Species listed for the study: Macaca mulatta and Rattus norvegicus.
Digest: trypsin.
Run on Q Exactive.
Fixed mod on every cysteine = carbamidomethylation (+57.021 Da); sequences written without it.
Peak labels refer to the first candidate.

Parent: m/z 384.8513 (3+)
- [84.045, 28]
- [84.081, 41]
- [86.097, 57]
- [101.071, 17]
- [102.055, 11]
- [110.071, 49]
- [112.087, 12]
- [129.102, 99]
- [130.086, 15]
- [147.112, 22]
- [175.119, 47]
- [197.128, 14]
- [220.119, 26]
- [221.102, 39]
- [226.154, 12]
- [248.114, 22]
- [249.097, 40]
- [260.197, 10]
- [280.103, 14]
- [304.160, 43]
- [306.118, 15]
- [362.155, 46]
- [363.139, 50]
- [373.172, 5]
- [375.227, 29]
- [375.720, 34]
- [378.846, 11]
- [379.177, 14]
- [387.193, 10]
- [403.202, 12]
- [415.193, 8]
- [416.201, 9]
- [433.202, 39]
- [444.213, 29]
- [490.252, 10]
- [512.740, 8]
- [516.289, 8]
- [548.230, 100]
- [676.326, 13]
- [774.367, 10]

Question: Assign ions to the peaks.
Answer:
m/z 84.045: immonium E-H2O
m/z 84.081: immonium K-NH3
m/z 101.071: a1
m/z 102.055: immonium E
m/z 110.071: immonium H
m/z 112.087: immonium R-NH3
m/z 175.119: y1
m/z 226.154: internal-PK
m/z 248.114: b2-H2O
m/z 249.097: b2-NH3
m/z 304.160: y2
m/z 306.118: b3-NH3
m/z 362.155: b4-H2O
m/z 363.139: b4-NH3
m/z 373.172: internal-KDE
m/z 378.846: prec-H2O+++
m/z 379.177: prec-NH3+++
m/z 387.193: y6++
m/z 415.193: y3-H2O
m/z 433.202: y3
m/z 444.213: y8++
m/z 512.740: y9++
m/z 548.230: y4
m/z 676.326: y5

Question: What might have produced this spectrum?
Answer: QHGGPKDEER
ID confidence: 99%
Next best: none in contention